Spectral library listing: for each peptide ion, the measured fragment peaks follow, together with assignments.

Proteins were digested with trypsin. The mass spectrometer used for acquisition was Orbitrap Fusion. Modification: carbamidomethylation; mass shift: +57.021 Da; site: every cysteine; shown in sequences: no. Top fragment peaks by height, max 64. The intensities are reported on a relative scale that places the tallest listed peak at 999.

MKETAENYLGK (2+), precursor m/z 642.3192
Mz 169.10 Int 128; Mz 169.13 Int 425; Mz 171.11 Int 77; Mz 173.13 Int 74; Mz 175.12 Int 195; Mz 183.11 Int 68; Mz 186.12 Int 75 = y2-H2O; Mz 195.11 Int 66
Mz 197.13 Int 288; Mz 201.12 Int 187; Mz 204.13 Int 563 = y2; Mz 215.12 Int 114; Mz 215.14 Int 333; Mz 228.13 Int 133; Mz 233.13 Int 999; Mz 240.13 Int 175
Mz 258.14 Int 273; Mz 260.14 Int 294 = b2; Mz 261.12 Int 341; Mz 275.17 Int 202; Mz 286.14 Int 210; Mz 317.22 Int 248 = y3; Mz 319.16 Int 129; Mz 326.17 Int 182
Mz 354.16 Int 69; Mz 364.16 Int 80; Mz 374.24 Int 169; Mz 387.19 Int 71; Mz 389.18 Int 361 = b3; Mz 390.17 Int 294; Mz 416.18 Int 65 = internal TAEN; Mz 480.28 Int 146 = y4
Mz 481.24 Int 66; Mz 526.24 Int 189; Mz 573.29 Int 73; Mz 574.29 Int 147; Mz 576.80 Int 292 = y10++; Mz 579.24 Int 69; Mz 593.27 Int 172; Mz 594.32 Int 65 = y5
Mz 633.32 Int 138; Mz 633.82 Int 151; Mz 634.35 Int 272; Mz 647.37 Int 136; Mz 675.36 Int 199; Mz 708.28 Int 78; Mz 723.36 Int 217 = y6; Mz 730.41 Int 67
Mz 763.37 Int 276; Mz 788.45 Int 160; Mz 794.40 Int 295 = y7; Mz 796.42 Int 64; Mz 812.39 Int 150; Mz 829.48 Int 184; Mz 893.46 Int 212; Mz 895.45 Int 481 = y8
Mz 958.52 Int 196; Mz 1006.49 Int 248 = y9-H2O; Mz 1007.48 Int 149; Mz 1022.52 Int 258; Mz 1024.49 Int 921 = y9; Mz 1086.61 Int 139; Mz 1152.58 Int 75 = y10; Mz 1161.57 Int 157
Certainty: 99%